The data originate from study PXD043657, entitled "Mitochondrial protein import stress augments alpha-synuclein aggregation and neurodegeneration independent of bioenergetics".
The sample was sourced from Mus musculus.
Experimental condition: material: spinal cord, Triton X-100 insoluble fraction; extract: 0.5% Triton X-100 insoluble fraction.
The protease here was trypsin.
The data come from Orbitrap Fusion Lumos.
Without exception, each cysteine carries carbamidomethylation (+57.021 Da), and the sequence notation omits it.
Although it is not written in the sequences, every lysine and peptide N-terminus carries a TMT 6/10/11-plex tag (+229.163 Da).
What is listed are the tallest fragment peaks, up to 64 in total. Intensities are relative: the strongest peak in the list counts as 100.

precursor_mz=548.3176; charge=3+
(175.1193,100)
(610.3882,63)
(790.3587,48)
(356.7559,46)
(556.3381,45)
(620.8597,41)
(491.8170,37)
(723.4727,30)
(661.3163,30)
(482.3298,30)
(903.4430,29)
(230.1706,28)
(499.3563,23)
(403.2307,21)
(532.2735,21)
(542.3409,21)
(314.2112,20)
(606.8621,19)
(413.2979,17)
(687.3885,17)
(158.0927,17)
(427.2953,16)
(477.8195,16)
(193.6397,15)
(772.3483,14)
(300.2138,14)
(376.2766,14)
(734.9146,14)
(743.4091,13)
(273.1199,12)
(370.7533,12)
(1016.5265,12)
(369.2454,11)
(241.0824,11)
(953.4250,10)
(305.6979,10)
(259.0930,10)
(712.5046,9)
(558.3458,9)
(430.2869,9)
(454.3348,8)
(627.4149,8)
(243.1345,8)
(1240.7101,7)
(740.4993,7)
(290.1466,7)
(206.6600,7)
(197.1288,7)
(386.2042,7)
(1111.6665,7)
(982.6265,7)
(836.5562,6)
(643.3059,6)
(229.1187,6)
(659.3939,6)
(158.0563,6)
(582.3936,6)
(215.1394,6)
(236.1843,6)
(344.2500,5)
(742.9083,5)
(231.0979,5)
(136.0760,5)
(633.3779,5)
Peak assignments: [(158.0927, "y1-NH3"), (175.1193, "y1"), (193.6397, "b1^2"), (215.1394, "int(LE-CO)"), (229.1187, "int(LD)"), (230.1706, "intact tag"), (231.0979, "int(EE-CO)"), (241.0824, "int(EE-H2O)"), (243.1345, "int(LE)"), (259.0930, "int(EE)"), (273.1199, "y2-NH3"), (290.1466, "y2"), (305.6979, "b3-NH3^2"), (314.2112, "b3^2"), (370.7533, "b4^2"), (386.2042, "y3-NH3"), (403.2307, "y3"), (427.2953, "b5^2"), (482.3298, "b2-NH3"), (491.8170, "b6^2"), (499.3563, "b2"), (532.2735, "y4"), (556.3381, "b7^2"), (610.3882, "b3-NH3"), (620.8597, "b8^2"), (627.4149, "b3"), (643.3059, "y5-H2O"), (661.3163, "y5"), (712.5046, "a4"), (723.4727, "b4-NH3"), (734.9146, "b10^2"), (740.4993, "b4"), (772.3483, "y6-H2O"), (790.3587, "y6"), (836.5562, "b5-NH3"), (903.4430, "y7"), (982.6265, "b6"), (1016.5265, "y8"), (1111.6665, "b7"), (1240.7101, "b8")]
Top hit: RIQLLEEELDR (confidence 99%)
Modifications: only the fixed ones
Theoretical neutral mass: 1641.9253 Da
Intensity explained: 74%
Bond coverage: 10 of 10
Protein's organism: Mus musculus
Observed mass: 1641.931 Da